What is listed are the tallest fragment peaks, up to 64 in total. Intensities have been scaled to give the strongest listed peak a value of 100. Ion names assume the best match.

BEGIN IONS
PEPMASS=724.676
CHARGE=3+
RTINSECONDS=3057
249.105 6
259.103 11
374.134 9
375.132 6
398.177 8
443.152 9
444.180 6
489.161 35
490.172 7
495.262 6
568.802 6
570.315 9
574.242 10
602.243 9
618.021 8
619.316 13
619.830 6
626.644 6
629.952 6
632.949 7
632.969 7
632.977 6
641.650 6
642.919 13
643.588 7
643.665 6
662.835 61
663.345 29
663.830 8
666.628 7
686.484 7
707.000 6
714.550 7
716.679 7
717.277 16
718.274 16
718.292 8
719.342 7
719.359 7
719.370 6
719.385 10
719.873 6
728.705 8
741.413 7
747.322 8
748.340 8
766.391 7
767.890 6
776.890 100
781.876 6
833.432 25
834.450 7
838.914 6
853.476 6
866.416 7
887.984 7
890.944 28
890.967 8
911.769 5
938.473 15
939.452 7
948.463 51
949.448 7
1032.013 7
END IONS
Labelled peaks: 259.103 b2-H2O+ | 374.134 b3-H2O+ | 489.161 b4-H2O+ | 495.262 y8++ | 568.802 y9++ | 602.243 b5-H2O+ | 619.316 y10++ | 662.835 y11++ | 717.277 b6-H2O+ | 719.370 y12++ | 719.873 y12++ isotope | 767.890 y13-H2O++ | 776.890 y13++ | 833.432 y14++ | 890.944 y15++ | 939.452 y16-H2O++ | 948.463 y16++
Proposed peptide: EFDDIDISTFKEEELDVK (near certain)
Bond coverage: 9 of 17
Protein: ubiquitinyl hydrolase 1 (NEF87_002850, A0ABY6HT25)
Species: Candidatus Lokiarchaeum
Neutral mass: 2171.006 Da
Residues the ladder does not order: E1-F2, K11-K18

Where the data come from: This sample is of Candidatus Lokiarchaeum ossiferum origin. Experimental condition: material: formaldehyde-crosslinked cell lysate; treatment: anti-Lokiactin antibody pull-down; extract: immunoprecipitation, on-bead digest. The peptides come from proteins digested with trypsin. Mass spectrometer used: timsTOF HT.